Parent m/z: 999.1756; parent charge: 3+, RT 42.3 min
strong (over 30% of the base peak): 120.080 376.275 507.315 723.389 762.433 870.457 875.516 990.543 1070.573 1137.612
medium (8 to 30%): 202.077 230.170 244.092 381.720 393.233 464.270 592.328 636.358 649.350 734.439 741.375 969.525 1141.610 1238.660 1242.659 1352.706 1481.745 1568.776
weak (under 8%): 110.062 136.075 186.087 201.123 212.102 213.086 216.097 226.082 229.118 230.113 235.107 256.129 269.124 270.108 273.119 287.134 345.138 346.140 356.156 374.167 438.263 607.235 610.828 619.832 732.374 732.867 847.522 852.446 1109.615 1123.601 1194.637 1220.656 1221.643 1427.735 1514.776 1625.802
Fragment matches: 376.275 y(1); 507.315 y(2); 636.358 y(3); 723.389 y(4); 870.457 y(5); 969.525 y(6); 1070.573 y(7); 1141.610 y(8); 1242.659 y(9); 1427.735 y(11); 1514.776 y(12); 393.233 b(1); 464.270 b(2); 592.328 b(3); 649.350 b(4); 762.433 b(5); 875.516 b(6); 990.543 b(7); 1137.612 b(8); 1238.660 b(9); 1352.706 b(10); 1481.745 b(11); 1568.776 b(12); 1625.802 b(13); 852.446 y(5)-H2O; 1123.601 y(8)-H2O; 1220.656 b(9)-H2O; 1221.643 b(9)-NH3; 734.439 a(5); 847.522 a(6); 1109.615 a(8); 186.087 int QG; 201.123 int TV; 212.102 int QT-H2O; 216.097 int TN; 226.082 int NE-H2O; 229.118 int LD; 230.113 int QT; 235.107 int FS; 244.092 int NE; 269.124 int GQT-H2O; 273.119 int SGQ; 287.134 int GQT; 345.138 int TNE; 374.167 int SGQT; 120.080 Imm-F; 136.075 Imm-Y; 230.170 cleaved tag
Interpretation: (tmt)-YAQGLLDFTNESGQTATVFSEMK(tmt) (prob. 99%)
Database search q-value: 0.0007 | Protein match: ATP synthase subunit delta (atpH, A0AAJ1R441) | Observed mass: 2994.505 Da

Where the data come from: Biological source: Chryseobacterium sp. P567. Experimental condition: strain: WX1; material: cells; time: 24 h; medium: doxycycline degradation medium. The peptides come from proteins digested with trypsin. Which instrument and fragmentation? Orbitrap Exploris 480 and HCD.